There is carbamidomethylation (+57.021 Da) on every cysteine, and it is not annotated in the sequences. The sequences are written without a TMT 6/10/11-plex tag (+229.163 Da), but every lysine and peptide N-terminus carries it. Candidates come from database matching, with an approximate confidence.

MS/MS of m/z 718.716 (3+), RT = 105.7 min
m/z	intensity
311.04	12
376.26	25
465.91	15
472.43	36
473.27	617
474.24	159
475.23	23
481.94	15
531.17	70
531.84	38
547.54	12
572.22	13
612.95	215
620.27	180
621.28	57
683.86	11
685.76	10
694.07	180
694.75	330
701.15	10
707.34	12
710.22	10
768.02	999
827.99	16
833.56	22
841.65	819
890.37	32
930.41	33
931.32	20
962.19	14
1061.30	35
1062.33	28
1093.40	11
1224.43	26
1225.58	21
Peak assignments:
376.26  y1 +K
473.27  y2 +P
620.27  y3 +F
930.41  y5 +YF
1093.40  y6 +Y
1061.30  b7
531.17  b7++
1224.43  b8 +Y
612.95  b8++
694.75  b9++ +Y
768.02  b10++ +F
890.37  b12++ +FP
841.65  y11++ or b11++
474.24  y2 13C
621.28  y3 13C
931.32  y5 13C
1062.33  b7 13C
1225.58  b8 13C
Top candidate: DQDFLNVYYFFPK
Chance of being right: 0.99
Modified residues: only the fixed ones
Elemental formula: C100[13C]8H150N18[15N]2O26
Calculated monoisotopic mass: 2153.1239 Da
Share of listed intensity explained: 89%
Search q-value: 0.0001
Species: Mus musculus
Observed mass: 2153.126 Da
Stretches of unproven order: D1-V7

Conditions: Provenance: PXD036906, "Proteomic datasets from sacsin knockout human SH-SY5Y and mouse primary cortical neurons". Sample origin: Mus musculus. Proteins were subjected to digestion with trypsin. Fragmentation = CID. Fragment m/z values are accurate only to about 0.5.